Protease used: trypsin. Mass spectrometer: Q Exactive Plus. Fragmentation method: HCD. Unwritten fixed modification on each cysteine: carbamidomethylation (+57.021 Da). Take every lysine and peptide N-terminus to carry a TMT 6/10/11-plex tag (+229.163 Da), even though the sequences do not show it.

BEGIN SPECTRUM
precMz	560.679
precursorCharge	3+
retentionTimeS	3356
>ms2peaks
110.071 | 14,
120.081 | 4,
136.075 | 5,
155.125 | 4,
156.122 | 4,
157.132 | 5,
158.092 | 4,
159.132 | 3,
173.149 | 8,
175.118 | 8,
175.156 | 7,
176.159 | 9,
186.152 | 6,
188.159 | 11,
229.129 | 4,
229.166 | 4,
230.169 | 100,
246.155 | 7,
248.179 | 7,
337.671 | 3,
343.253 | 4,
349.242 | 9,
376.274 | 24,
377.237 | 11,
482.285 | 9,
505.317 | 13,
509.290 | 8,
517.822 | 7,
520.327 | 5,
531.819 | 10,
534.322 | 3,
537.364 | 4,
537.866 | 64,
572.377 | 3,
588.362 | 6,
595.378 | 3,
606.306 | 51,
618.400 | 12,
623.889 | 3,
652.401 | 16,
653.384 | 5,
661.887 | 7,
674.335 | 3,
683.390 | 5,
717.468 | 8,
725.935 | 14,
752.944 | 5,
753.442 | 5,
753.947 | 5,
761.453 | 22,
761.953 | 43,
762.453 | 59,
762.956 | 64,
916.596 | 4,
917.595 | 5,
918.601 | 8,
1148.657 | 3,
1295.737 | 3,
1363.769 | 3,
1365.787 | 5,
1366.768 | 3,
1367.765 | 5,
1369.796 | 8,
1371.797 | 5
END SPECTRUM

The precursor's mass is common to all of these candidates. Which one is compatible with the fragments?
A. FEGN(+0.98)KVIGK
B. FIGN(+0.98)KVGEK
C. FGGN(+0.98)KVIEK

C, FGGN(+0.98)KVIEK. Matched b and y ions per candidate: 3 for A, 5 for B and 13 for C.

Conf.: 99%
Peak labels: y1+ 376.274, y2+ 505.317, y3+ 618.400, y4+ 717.468, y5++ 537.866, y6++ 595.378, y7++ 623.889, y8++ 652.401, b1+ 377.237, b4+ 606.306, b5++ 482.285, b6++ 531.819, b7++ 588.362, a1+ 349.242, imm F 120.081, whole tag 230.169